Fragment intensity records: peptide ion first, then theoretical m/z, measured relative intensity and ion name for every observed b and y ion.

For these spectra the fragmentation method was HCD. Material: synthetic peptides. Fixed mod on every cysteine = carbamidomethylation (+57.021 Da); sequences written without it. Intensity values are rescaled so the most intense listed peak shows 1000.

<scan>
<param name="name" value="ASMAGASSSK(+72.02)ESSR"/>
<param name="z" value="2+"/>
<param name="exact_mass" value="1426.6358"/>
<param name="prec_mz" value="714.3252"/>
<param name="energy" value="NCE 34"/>
<moz>159.076 175.119 262.151 290.117 349.183 361.154 418.175 478.226 678.342 765.374 852.406 939.438 1010.475 1067.496 1138.533 1269.574</moz>
<intensity>38 130 48 168 111 45 39 86 108 202 328 612 245 1000 432 31</intensity>
<ann>"b2" "y1" "y2" "b3" "y3" "b4" "b5" "y4" "y5" "y6" "y7" "y8" "y9" "y10" "y11" "y12"</ann>
</scan>

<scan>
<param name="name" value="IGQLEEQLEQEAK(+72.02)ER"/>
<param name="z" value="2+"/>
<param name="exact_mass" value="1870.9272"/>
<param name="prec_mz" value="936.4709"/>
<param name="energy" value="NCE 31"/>
<moz>171.113 175.119 299.171 304.162 412.255 504.278 541.298 575.315 670.341 704.357 784.894 798.399 832.416 851.418 911.483 961.458 1040.526 1074.543 1168.584 1202.601 1297.627 1331.644 1460.686 1573.770 1758.850</moz>
<intensity>213 352 1000 265 146 269 135 357 123 257 15 104 526 36 52 800 33 429 7 422 29 450 542 162 3</intensity>
<ann>"b2" "y1" "b3" "y2" "b4" "y3" "b5" "y4" "b6" "y5" "b13++" "b7" "y6" "y13++" "b8" "y7" "b9" "y8" "b10" "y9" "b11" "y10" "y11" "y12" "y14"</ann>
</scan>

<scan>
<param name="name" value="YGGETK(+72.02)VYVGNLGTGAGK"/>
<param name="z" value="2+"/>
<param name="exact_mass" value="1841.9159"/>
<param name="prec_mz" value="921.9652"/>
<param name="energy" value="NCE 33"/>
<moz>147.113 204.134 221.092 275.171 278.114 332.193 407.156 433.241 490.262 508.204 603.346 708.320 717.389 774.410 807.388 873.479 1036.542 1135.611 1335.727 1436.774</moz>
<intensity>44 171 158 86 204 200 135 224 475 89 288 103 90 727 113 483 1000 453 115 86</intensity>
<ann>"y1" "y2" "b2" "y3" "b3" "y4" "b4" "y5" "y6" "b5" "y7" "b6" "y8" "y9" "b7" "y10" "y11" "y12" "y13" "y14"</ann>
</scan>

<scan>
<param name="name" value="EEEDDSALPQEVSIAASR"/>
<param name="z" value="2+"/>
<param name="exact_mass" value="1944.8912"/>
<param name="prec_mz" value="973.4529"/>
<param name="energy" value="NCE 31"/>
<moz>175.119 259.092 262.151 333.188 388.135 404.225 480.759 503.162 517.309 529.285 585.828 604.341 618.189 703.410 705.221 776.258 832.452 844.410 889.342 960.511 1057.564 1170.648 1241.685 1243.496 1328.717 1443.744 1558.771 1687.813</moz>
<intensity>35 73 27 36 25 65 2 21 21 27 1 91 18 44 16 65 35 4 26 16 1000 139 53 2 29 13 19 1</intensity>
<ann>"y1" "b2" "y2" "y3" "b3" "y4" "y9++" "b4" "y5" "y10++" "y11++" "y6" "b5" "y7" "b6" "b7" "y8" "y16++" "b8" "y9" "y10" "y11" "y12" "b11" "y13" "y14" "y15" "y16"</ann>
</scan>

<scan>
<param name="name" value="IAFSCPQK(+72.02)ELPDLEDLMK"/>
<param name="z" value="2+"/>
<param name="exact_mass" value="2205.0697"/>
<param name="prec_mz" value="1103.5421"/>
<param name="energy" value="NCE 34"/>
<moz>147.113 185.128 278.153 332.197 391.237 419.229 506.264 635.307 748.391 765.890 814.416 863.418 960.471 1073.555 1202.597 1402.713 1530.772 1571.777 1627.825</moz>
<intensity>108 265 148 119 127 59 165 97 222 17 128 52 1000 282 230 257 36 28 412</intensity>
<ann>"y1" "b2" "y2" "b3" "y3" "b4" "y4" "y5" "y6" "y12++" "y13++" "y7" "y8" "y9" "y10" "y11" "y12" "b13" "y13"</ann>
</scan>

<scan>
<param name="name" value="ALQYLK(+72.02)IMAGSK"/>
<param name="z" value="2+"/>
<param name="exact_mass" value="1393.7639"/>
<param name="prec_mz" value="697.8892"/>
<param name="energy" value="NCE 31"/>
<moz>147.113 185.128 234.145 291.166 313.187 362.203 395.229 403.726 460.268 476.250 493.244 541.799 581.320 589.334 605.829 606.328 662.371 806.444 919.528 1082.591 1210.650 1323.734</moz>
<intensity>704 985 307 278 903 422 6 15 251 296 756 28 41 83 16 890 305 969 679 1000 237 22</intensity>
<ann>"y1" "b2" "y2" "y3" "b3" "y4" "b6++" "y7++" "y8++" "b4" "y5" "y9++" "b10++" "b5" "y10++" "y6" "y11++" "y7" "y8" "y9" "y10" "y11"</ann>
</scan>

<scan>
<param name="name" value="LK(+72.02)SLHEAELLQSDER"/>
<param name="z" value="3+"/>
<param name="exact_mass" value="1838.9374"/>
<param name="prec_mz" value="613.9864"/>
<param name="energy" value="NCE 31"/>
<moz>175.119 201.123 253.614 304.162 314.207 317.643 326.195 374.185 390.716 401.239 419.188 426.235 490.756 506.221 530.767 547.298 595.288 603.840 634.279 651.382 663.818 667.869 711.385 720.360 747.363 763.876 780.425 851.462 860.447 863.934 980.505 989.490 1060.527 1093.589 1189.570 1206.673 1326.628</moz>
<intensity>352 45 11 651 192 39 124 55 266 72 91 165 440 561 24 113 50 7 1000 156 91 12 132 18 480 96 203 118 271 116 428 82 181 381 98 59 25</intensity>
<ann>"y1" "b3++" "y4++" "y2" "b2" "y5++" "b5++" "y6++" "b6++" "b3" "y3" "b7++" "b8++" "y4" "y9++" "b9++" "y10++" "b10++" "y5" "b5" "y11++" "b11++" "b12++" "y12++" "y6" "y13++" "b6" "b7" "y7" "y14++" "b8" "y8" "y9" "b9" "y10" "b10" "y11"</ann>
</scan>

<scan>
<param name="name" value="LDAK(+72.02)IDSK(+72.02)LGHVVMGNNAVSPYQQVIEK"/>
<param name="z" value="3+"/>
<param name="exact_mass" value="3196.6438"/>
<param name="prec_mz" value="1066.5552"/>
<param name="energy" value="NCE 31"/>
<moz>138.581 147.113 229.118 276.155 300.155 389.239 488.308 500.271 502.774 546.290 593.322 595.824 613.356 616.366 661.851 711.385 728.383 744.425 760.920 815.415 826.440 839.417 854.951 888.951 907.488 911.972 938.485 968.993 1004.541 1007.015 1015.531 1035.526 1091.573 1092.068 1097.562 1128.615 1185.636 1190.642 1192.126 1227.620 1235.642 1261.679 1293.155 1322.695 1349.697 1355.679 1375.722 1421.763 1449.755 1489.765 1520.832 1542.787 1546.786 1651.872 1677.827 1776.895 1875.963 1936.980</moz>
<intensity>4 114 315 174 165 263 140 736 206 107 7 5 198 116 44 94 76 76 78 30 47 84 55 35 79 24 2 92 1000 33 62 65 907 25 23 25 17 355 39 71 39 65 160 61 155 25 69 59 58 13 174 8 108 37 31 25 11 9</intensity>
<ann>"y2++" "y1" "b2" "y2" "b3" "y3" "y4" "b4" "y8++" "y9++" "b10++" "y10++" "b5" "y5" "b11++" "b12++" "b6" "y6" "b13++" "b7" "b14++" "y15++" "b15++" "y16++" "y7" "b16++" "y17++" "b17++" "y8" "y18++" "b8" "y19++" "y9" "y20++" "b20++" "b9" "b10" "y10" "y21++" "b22++" "y22++" "y11" "y23++" "b11" "y24++" "b24++" "y12" "b12" "y25++" "y13" "b13" "y27++" "y14" "b14" "y15" "y16" "y17" "b17"</ann>
</scan>

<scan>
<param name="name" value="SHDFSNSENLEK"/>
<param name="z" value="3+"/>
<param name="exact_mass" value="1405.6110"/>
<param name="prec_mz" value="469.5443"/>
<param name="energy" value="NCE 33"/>
<moz>147.113 225.098 276.155 287.616 340.125 360.182 388.154 389.239 460.720 487.194 503.282 574.226 632.325 688.269 719.357 775.301 833.400</moz>
<intensity>511 907 386 63 1000 34 36 269 38 504 630 258 280 181 388 164 41</intensity>
<ann>"y1" "b2" "y2" "b5++" "b3" "y6++" "b7++" "y3" "y8++" "b4" "y4" "b5" "y5" "b6" "y6" "b7" "y7"</ann>
</scan>

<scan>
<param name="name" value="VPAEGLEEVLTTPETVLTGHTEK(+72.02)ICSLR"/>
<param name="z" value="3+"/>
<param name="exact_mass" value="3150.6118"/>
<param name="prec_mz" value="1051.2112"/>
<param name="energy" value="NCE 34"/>
<moz>175.119 197.128 268.166 288.203 375.235 397.208 454.230 539.782 567.314 636.822 696.356 825.399 924.467 977.508 1037.539 1037.551 1078.556 1138.599 1272.636</moz>
<intensity>684 842 358 85 181 365 463 82 300 374 329 1000 510 78 236 236 220 86 747</intensity>
<ann>"y1" "b2" "b3" "y2" "y3" "b4" "b5" "y8++" "b6" "y10++" "b7" "b8" "b9" "y7" "b20++" "b10" "y8" "b11" "y10"</ann>
</scan>

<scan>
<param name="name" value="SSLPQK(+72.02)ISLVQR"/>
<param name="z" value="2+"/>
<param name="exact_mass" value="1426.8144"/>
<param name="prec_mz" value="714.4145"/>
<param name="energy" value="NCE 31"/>
<moz>175.071 175.119 288.155 303.178 402.246 458.285 513.267 515.330 522.314 570.840 602.362 627.382 715.446 915.562 1026.583 1043.621 1140.674</moz>
<intensity>43 326 53 83 101 25 50 74 46 1000 267 121 463 295 22 133 230</intensity>
<ann>"b2" "y1" "b3" "y2" "y3" "y7++" "b5" "y4" "y8++" "y9++" "y5" "y10++" "y6" "y7" "b9" "y8" "y9"</ann>
</scan>

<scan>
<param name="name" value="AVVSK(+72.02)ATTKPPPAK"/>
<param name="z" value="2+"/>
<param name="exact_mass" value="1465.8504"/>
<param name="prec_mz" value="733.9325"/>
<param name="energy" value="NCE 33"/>
<moz>147.113 171.113 218.150 270.181 315.203 357.213 412.255 509.308 555.830 557.329 599.346 628.366 637.403 648.880 698.414 729.414 738.451 839.499 910.536 958.557 1055.609 1110.652 1197.684 1296.752</moz>
<intensity>121 395 25 134 165 73 272 1000 113 49 259 61 82 202 25 21 124 351 532 20 47 154 374 126</intensity>
<ann>"y1" "b2" "y2" "b3" "y3" "b4" "y4" "y5" "y10++" "b5" "y11++" "b6" "y6" "y12++" "y13++" "b7" "y7" "y8" "y9" "b9" "b10" "y10" "y11" "y12"</ann>
</scan>

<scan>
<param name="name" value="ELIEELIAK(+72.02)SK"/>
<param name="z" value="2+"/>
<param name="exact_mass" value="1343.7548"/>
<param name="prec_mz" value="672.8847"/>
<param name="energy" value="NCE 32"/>
<moz>147.113 234.145 243.134 309.695 356.218 434.261 485.261 495.279 505.298 551.821 614.303 618.382 727.387 731.466 840.471 860.509 911.508 989.551 1102.635</moz>
<intensity>280 288 1000 17 216 372 159 34 581 14 72 371 25 385 26 615 34 471 240</intensity>
<ann>"y1" "y2" "b2" "y5++" "b3" "y3" "b4" "y8++" "y4" "y9++" "b5" "y5" "b6" "y6" "b7" "y7" "b8" "y8" "y9"</ann>
</scan>